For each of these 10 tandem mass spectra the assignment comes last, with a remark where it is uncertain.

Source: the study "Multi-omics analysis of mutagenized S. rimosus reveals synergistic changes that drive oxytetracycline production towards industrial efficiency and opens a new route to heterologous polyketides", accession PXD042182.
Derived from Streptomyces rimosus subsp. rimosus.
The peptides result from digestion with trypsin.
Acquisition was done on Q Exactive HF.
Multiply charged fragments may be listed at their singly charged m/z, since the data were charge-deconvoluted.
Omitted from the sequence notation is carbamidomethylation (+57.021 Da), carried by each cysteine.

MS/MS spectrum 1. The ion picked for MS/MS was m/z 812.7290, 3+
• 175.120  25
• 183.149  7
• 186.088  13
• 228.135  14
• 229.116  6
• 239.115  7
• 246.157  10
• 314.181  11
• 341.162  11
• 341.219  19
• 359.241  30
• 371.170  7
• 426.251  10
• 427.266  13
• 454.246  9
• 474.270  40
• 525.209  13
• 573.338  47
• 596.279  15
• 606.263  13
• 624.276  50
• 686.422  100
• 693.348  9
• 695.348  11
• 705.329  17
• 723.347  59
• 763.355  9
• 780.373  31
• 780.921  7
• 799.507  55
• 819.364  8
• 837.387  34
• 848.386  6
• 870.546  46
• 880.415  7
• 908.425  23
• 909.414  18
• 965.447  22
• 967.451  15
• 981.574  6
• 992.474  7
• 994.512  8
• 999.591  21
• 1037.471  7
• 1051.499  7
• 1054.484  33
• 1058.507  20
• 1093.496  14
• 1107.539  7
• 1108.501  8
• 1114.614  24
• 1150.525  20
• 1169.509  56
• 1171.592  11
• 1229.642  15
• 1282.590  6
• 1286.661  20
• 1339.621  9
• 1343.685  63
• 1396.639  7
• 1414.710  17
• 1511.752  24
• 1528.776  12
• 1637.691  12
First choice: HTGDNVVGGAGQGGDDEAILVDLAR
P(correct): 0.99
Precursor mass error: -1.0 ppm
Peaks accounted for:
- 175.120: y1
- 186.088: int GQ
- 239.115: b2
- 246.157: y2
- 359.241: y3
- 427.266: y8-17^2
- 474.270: y4
- 525.209: b5
- 573.338: y5
- 596.279: a6
- 606.263: b6-18
- 624.276: b6
- 686.422: y6
- 695.348: a7
- 705.329: b7-18
- 723.347: b7
- 780.373: b8
- 799.507: y7
- 837.387: b9
- 870.546: y8
- 908.425: b10
- 965.447: b11
- 981.574: y9-18
- 999.591: y9
- 1093.496: b12
- 1114.614: y10
- 1150.525: b13
- 1229.642: y11
- 1286.661: y12
- 1343.685: y13
- 1511.752: y15-17
- 1528.776: y15
- 1637.691: b18

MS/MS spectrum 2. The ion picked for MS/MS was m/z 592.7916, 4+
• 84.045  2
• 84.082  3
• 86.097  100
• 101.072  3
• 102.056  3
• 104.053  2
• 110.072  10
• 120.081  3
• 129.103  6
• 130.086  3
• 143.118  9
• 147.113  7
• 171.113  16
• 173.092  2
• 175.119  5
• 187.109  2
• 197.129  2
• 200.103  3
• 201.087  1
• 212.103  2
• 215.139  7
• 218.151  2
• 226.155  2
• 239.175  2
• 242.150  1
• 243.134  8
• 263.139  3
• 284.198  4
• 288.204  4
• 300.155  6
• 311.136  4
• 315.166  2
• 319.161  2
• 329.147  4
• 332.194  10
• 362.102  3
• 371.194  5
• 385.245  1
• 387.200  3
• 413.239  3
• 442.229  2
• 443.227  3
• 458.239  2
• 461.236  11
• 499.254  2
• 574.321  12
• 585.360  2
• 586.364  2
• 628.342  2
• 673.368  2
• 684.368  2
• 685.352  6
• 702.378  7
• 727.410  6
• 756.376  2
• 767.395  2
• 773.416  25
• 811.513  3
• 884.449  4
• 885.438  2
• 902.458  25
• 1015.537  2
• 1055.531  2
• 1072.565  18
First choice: ADAHPEFNHAVHIEATGLAPDR
P(correct): 0.60
Also possible: none of these [0.40]
Peaks accounted for:
- 84.045: E-18 immonium
- 86.097: L/I immonium
- 102.056: E immonium
- 110.072: H immonium
- 120.081: F immonium
- 175.119: y1
- 242.150: int GLA
- 311.136: b6^2
- 387.200: y3
- 458.239: y4
- 628.342: y6

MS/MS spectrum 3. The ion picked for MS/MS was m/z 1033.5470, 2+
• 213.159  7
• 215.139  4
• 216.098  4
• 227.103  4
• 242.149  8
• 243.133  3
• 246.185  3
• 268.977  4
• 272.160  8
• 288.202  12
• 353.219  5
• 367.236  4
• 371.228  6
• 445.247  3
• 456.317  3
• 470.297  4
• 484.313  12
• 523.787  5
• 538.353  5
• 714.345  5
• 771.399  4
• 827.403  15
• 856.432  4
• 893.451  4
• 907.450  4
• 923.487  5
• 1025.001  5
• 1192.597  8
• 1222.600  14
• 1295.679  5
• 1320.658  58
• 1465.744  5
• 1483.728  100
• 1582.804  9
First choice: LVTGLVPLSEMFGYVGDLR
P(correct): 0.90
Precursor mass error: -6.0 ppm
Peaks accounted for:
- 213.159: b2
- 272.160: int TGL
- 288.202: y2
- 353.219: b4-18
- 367.236: int GLVP
- 371.228: b4
- 456.317: a5
- 484.313: b5
- 1483.728: y13
- 1582.804: y14

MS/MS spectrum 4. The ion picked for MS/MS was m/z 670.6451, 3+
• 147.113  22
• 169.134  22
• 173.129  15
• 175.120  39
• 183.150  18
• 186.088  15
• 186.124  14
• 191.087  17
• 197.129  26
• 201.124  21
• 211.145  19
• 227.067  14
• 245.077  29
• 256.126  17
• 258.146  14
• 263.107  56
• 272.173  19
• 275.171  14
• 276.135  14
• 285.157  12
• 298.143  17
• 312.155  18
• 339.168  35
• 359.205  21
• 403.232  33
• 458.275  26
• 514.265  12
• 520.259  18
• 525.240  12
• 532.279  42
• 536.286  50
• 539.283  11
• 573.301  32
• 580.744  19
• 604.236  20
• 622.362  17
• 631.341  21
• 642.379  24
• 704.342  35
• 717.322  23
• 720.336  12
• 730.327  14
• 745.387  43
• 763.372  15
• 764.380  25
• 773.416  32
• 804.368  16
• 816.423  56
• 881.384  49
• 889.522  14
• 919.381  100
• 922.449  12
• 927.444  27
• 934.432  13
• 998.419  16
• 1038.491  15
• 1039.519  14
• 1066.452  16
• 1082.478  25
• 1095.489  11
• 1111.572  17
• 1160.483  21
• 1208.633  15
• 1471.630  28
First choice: YSHTDLSDFQANVEGAQK
P(correct): 0.99
Precursor mass error: +0.4 ppm
Peaks accounted for:
- 147.113: y1
- 258.146: y2-17
- 275.171: y2
- 285.157: int ANV
- 403.232: y4
- 514.265: y5-18
- 532.279: y5
- 604.236: b5
- 631.341: y6
- 717.322: b6
- 745.387: y7
- 816.423: y8
- 919.381: b8
- 1066.452: b9

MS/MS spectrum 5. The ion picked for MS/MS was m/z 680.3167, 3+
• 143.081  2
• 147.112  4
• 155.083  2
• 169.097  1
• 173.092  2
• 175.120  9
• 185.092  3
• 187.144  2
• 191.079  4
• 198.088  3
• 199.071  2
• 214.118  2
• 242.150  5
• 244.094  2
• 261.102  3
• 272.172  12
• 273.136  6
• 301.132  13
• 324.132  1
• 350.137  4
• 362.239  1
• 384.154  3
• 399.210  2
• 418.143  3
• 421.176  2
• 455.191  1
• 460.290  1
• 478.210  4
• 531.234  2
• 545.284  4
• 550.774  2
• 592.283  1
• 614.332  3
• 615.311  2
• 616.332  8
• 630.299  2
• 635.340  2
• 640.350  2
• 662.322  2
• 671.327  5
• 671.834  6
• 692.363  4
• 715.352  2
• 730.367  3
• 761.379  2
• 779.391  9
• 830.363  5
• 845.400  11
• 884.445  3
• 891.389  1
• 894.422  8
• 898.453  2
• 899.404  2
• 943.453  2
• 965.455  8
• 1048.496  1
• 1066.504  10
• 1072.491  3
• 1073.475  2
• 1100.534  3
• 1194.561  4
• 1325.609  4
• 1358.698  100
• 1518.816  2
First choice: IQDANTAMQTADSGGTDSKK
P(correct): 0.99
Precursor mass error: +0.5 ppm
Peaks accounted for:
- 147.112: y1
- 242.150: b2
- 362.239: y3
- 635.340: y6
- 692.363: y7
- 761.379: y8-18
- 779.391: y8
- 894.422: y9
- 899.404: y18^2
- 965.455: y10
- 1048.496: y11-18
- 1066.504: y11
- 1194.561: y12
- 1325.609: y13

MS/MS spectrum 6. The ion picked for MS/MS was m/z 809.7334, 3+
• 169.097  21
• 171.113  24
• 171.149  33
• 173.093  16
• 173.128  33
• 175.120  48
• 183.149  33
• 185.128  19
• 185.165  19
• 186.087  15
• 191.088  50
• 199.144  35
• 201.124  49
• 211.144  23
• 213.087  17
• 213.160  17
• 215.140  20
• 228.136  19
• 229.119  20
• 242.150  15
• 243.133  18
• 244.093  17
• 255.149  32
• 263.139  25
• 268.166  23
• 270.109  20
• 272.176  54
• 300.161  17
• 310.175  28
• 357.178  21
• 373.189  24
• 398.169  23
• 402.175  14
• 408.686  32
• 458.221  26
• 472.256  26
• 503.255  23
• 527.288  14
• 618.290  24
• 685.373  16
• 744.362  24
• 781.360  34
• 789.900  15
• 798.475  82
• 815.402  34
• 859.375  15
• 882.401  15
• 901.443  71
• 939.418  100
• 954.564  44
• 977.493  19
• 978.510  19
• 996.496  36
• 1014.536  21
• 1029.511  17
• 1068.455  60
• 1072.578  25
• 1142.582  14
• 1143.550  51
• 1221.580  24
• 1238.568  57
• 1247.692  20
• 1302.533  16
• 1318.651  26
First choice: VVMAAVYGGELVGIEGTYDDVNR
P(correct): 0.99
Precursor mass error: -0.2 ppm
Peaks accounted for:
- 171.149: a2
- 175.120: y1
- 199.144: b2
- 242.150: int AAV
- 244.093: int GGE
- 357.178: int GGEL
- 373.189: int VMAA
- 472.256: b5
- 503.255: y4
- 618.290: y5
- 781.360: y6
- 882.401: y7
- 939.418: y8
- 977.493: b10
- 1068.455: y9
- 1238.568: y11

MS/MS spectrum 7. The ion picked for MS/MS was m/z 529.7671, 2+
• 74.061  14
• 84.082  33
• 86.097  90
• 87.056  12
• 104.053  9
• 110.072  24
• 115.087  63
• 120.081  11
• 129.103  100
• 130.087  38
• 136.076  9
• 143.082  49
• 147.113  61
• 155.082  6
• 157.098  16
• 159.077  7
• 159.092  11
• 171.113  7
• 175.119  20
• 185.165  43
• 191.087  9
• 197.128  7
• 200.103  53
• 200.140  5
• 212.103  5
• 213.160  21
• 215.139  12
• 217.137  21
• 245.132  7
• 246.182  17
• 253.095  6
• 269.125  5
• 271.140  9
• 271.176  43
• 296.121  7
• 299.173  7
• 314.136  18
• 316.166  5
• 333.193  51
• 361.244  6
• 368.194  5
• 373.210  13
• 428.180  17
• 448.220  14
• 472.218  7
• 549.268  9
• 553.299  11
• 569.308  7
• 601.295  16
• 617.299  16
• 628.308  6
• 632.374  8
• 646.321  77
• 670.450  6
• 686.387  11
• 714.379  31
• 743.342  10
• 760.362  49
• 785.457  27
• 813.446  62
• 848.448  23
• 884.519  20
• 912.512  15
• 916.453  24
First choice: AAGVNPTDWK
P(correct): 0.99
Precursor mass error: +0.4 ppm
Peaks accounted for:
- 74.061: T immonium
- 84.082: K-17 immonium
- 87.056: N immonium
- 115.087: a2
- 129.103: y1-18
- 130.087: y1-17
- 143.082: b2
- 147.113: y1
- 159.092: W immonium
- 200.103: b3
- 271.140: int GVN
- 271.176: a4
- 299.173: b4
- 314.136: int PTD
- 316.166: y2-17
- 333.193: y2
- 368.194: int GVNP
- 428.180: int NPTD
- 448.220: y3
- 549.268: y4
- 628.308: y5-18
- 646.321: y5
- 743.342: y6-17
- 760.362: y6
- 916.453: y8

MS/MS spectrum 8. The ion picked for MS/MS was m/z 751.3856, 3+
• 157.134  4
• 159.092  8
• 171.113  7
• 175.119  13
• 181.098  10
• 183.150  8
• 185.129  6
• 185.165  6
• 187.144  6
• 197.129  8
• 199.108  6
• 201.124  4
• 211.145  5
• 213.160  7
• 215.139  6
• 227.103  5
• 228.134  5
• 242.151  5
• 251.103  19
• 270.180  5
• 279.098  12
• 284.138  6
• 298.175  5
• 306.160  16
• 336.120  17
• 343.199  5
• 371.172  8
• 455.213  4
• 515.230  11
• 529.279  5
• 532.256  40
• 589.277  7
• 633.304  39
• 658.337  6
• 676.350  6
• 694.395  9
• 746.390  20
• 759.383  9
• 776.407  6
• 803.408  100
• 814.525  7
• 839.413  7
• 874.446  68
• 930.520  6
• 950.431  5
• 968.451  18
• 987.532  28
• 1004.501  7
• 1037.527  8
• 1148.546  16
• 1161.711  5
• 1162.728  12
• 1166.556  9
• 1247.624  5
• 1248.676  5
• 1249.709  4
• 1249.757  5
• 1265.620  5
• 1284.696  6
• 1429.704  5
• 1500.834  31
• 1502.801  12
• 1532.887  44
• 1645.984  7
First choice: LTAGWFYEPTVLAGITPEMR
P(correct): 0.99
Precursor mass error: +0.1 ppm
Peaks accounted for:
- 157.134: int LA-28
- 159.092: W immonium
- 171.113: int GI
- 175.119: y1
- 181.098: int PT-18
- 185.129: int LA
- 185.165: int VL-28
- 187.144: a2
- 197.129: b2-18
- 199.108: int PT
- 201.124: int TV
- 213.160: int VL
- 215.139: b2
- 227.103: int EP
- 242.151: int LAG
- 298.175: int PTV
- 306.160: y2
- 343.199: b4
- 515.230: y4-17
- 529.279: b5
- 532.256: y4
- 633.304: y5
- 658.337: b6-18
- 676.350: b6
- 746.390: y6
- 803.408: y7
- 839.413: b7
- 874.446: y8
- 968.451: b8
- 987.532: y9
- 1148.546: b10-18
- 1166.556: b10
- 1247.624: b11-18
- 1265.620: b11
- 1284.696: y12

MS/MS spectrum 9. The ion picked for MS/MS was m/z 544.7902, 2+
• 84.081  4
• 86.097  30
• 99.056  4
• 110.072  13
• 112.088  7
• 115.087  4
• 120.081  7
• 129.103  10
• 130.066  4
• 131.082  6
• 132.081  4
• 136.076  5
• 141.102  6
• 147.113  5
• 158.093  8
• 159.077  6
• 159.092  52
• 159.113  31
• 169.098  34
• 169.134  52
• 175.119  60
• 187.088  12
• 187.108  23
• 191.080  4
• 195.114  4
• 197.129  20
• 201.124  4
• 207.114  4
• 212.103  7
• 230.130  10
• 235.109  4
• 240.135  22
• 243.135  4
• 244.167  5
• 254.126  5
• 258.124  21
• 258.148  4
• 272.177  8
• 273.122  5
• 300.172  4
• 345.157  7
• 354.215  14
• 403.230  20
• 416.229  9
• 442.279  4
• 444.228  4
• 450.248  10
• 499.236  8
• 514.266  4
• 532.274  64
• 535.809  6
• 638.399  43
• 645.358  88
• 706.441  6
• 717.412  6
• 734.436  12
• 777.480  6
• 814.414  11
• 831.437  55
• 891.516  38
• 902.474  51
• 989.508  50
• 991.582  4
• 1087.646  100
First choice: VSAWIEIDR
P(correct): 0.99
Precursor mass error: -0.3 ppm
Peaks accounted for:
- 86.097: L/I immonium
- 112.088: R-17 immonium
- 131.082: int SA-28
- 158.093: y1-17
- 159.077: int SA
- 159.092: W immonium
- 159.113: a2
- 169.098: b2-18
- 175.119: y1
- 187.108: b2
- 240.135: b3-18
- 243.135: int IE
- 258.124: y4-17^2
- 258.148: b3
- 272.177: int WI-28
- 273.122: y2-17
- 300.172: int WI
- 345.157: int SAW
- 403.230: y3
- 416.229: a4
- 444.228: b4
- 514.266: y4-18
- 532.274: y4
- 645.358: y5
- 814.414: y6-17
- 831.437: y6
- 902.474: y7
- 989.508: y8

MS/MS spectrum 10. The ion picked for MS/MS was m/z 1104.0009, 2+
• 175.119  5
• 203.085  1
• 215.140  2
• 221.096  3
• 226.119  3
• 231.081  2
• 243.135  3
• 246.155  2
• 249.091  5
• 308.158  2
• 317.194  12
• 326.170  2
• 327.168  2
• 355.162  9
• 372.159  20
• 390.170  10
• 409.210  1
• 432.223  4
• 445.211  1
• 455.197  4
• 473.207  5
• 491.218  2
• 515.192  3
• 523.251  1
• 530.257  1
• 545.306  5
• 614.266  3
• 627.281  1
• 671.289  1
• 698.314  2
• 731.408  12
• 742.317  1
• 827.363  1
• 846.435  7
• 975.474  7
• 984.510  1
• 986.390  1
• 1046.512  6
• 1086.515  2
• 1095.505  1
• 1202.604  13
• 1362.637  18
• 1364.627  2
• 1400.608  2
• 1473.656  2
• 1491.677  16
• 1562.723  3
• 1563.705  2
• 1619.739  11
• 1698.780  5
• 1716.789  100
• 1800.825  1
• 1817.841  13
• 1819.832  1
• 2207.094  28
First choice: EIM[Oxidation]TPGAECVGAEDSVLDAAR
P(correct): 0.99
Precursor mass error: -0.4 ppm
Peaks accounted for:
- 175.119: y1
- 215.140: a2
- 221.096: int M[Oxidation]T-28
- 226.119: int PGA
- 231.081: int M[Oxidation]T-18
- 243.135: b2
- 246.155: y2
- 249.091: int M[Oxidation]T
- 317.194: y3
- 326.170: b3-64
- 327.168: int TPGA
- 355.162: int PGAE
- 372.159: b3-18
- 390.170: b3
- 432.223: y4
- 473.207: b4-18
- 491.218: b4
- 515.192: int PGAEC
- 545.306: y5
- 614.266: int PGAECV
- 627.281: b6-18
- 698.314: b7-18
- 731.408: y7
- 827.363: b8-18
- 846.435: y8
- 975.474: y9
- 1046.512: y10
- 1086.515: y11-17
- 1202.604: y12
- 1362.637: y13
- 1473.656: y14-18
- 1491.677: y14
- 1562.723: y15
- 1619.739: y16
- 1698.780: y17-18
- 1716.789: y17
- 1800.825: y18-17
- 1817.841: y18